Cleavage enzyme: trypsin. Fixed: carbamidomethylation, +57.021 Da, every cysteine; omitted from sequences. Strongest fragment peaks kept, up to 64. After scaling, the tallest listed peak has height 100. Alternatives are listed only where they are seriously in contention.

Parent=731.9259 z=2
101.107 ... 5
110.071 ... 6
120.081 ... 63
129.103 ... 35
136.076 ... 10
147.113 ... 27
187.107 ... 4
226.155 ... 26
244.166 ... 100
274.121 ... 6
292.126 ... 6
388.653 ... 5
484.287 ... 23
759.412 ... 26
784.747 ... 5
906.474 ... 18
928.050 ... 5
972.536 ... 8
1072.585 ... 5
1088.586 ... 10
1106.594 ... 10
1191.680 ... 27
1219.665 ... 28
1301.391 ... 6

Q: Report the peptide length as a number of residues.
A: A total of 13 residues.

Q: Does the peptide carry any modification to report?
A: The answer is no.

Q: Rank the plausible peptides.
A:
  RIVDFGAFLSLPK	0.99

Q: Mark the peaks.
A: [(147.113, "y1"), (244.166, "y2"), (484.287, "b4"), (759.412, "b7"), (906.474, "b8"), (1106.594, "b10"), (1219.665, "b11"), (129.103, "y1-H2O"), (226.155, "y2-H2O"), (1088.586, "b10-H2O"), (1191.680, "a11"), (101.107, "Imm-K"), (120.081, "Imm-F")]

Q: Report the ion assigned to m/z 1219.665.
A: m/z 1219.665 is assigned as b11, that is, the first 11 residues (RIVDFGAFLSL), charge 1+.

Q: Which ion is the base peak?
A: Ion y2 is the peak at m/z 244.166: the last 2 residues (PK), charge 1+.

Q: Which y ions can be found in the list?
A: y1 and y2.

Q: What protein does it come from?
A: Polyribonucleotide nucleotidyltransferase (pnp, O25812, Helicobacter pylori), residues 635 to 647.